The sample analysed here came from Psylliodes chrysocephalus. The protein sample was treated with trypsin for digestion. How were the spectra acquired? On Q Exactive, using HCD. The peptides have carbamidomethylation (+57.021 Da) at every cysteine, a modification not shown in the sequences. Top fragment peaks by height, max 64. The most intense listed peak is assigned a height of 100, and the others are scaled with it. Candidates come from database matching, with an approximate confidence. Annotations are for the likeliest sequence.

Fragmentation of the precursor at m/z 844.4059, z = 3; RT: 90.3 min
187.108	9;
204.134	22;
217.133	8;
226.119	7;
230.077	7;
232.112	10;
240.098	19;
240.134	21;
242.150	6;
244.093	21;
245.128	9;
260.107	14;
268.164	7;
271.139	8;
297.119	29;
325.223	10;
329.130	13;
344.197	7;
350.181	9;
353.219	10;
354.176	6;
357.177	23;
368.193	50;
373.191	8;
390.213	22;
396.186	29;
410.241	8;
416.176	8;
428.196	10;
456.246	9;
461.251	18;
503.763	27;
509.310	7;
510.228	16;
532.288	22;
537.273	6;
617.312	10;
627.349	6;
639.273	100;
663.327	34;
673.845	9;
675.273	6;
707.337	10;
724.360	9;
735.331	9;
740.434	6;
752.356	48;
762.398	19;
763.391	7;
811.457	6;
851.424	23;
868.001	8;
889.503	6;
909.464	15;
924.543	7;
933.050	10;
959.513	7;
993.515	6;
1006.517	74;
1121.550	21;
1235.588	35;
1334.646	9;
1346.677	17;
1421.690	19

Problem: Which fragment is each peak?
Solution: 204.134: y(2), 390.213: y(3), 461.251: y(4), 532.288: y(5), 663.327: y(6), 762.398: y(7), 909.464: y(8), 1006.517: y(9), 503.763: y(9)++, 1121.550: y(10), 1235.588: y(11), 1334.646: y(12), 1421.690: y(13), 240.098: b(2), 297.119: b(3), 396.186: b(4), 510.228: b(5), 639.273: b(6), 752.356: b(7), 851.424: b(8), 187.108: y(2)-NH3, 373.191: y(3)-NH3, 735.331: b(7)-NH3, 368.193: a(4), 724.360: a(7), 217.133: int PF-CO, 230.077: int ND, 232.112: int VC-CO, 244.093: int NE, 245.128: int PF, 260.107: int VC, 271.139: int GVN, 344.197: int PFV, 357.177: int NEI, 416.176: int SVND, 456.246: int VNEI, 617.312: int PFVMAA

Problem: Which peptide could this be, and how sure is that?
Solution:
1) [Gln->pyro-Glu]-QQGVNEIVCVSVNDPFVMAAWGK, almost certain, 99%

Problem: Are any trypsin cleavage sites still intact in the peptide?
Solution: There are none.

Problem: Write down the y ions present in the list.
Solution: y2, y3, y4, y5, y6, y7, y8, y9, y10, y11, y12 and y13.